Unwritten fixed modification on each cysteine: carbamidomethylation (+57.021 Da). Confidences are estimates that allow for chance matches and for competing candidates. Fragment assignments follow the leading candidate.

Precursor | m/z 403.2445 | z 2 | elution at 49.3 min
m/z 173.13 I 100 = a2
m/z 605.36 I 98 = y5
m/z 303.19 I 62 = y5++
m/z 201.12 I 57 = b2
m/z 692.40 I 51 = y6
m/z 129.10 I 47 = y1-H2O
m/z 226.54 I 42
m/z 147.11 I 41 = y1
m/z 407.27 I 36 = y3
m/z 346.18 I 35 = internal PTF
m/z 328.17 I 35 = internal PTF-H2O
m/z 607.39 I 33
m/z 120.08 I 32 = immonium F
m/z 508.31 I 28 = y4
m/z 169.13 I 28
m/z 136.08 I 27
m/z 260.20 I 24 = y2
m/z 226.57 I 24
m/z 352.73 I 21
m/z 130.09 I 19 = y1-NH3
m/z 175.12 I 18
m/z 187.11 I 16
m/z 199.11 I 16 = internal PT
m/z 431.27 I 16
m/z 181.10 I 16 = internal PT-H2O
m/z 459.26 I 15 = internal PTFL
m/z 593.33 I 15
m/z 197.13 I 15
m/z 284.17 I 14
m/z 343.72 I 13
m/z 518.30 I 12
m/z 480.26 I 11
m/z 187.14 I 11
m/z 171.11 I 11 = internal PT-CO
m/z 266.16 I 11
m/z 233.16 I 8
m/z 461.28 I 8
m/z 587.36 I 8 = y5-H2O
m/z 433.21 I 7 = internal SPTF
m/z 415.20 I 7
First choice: ISPTFLK
How sure: almost certain, 99%
PTMs: none | Theoretical neutral mass: 804.4745 Da | Precursor error: -0.1 ppm | Explained intensity: 68% | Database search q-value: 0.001 | Source protein: NCS2 family permease (CBS1_10130, A0ABX5QUH0) | Measured neutral mass: 804.474 Da | Residues the ladder does not order: none

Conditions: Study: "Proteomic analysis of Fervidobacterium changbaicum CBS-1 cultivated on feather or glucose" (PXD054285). Sampled organism(s): Fervidobacterium changbaicum. Experimental condition: strain: CBS-1; genome: CP026721. Proteolysis was carried out with trypsin. Spectra were acquired on Orbitrap Exploris 480.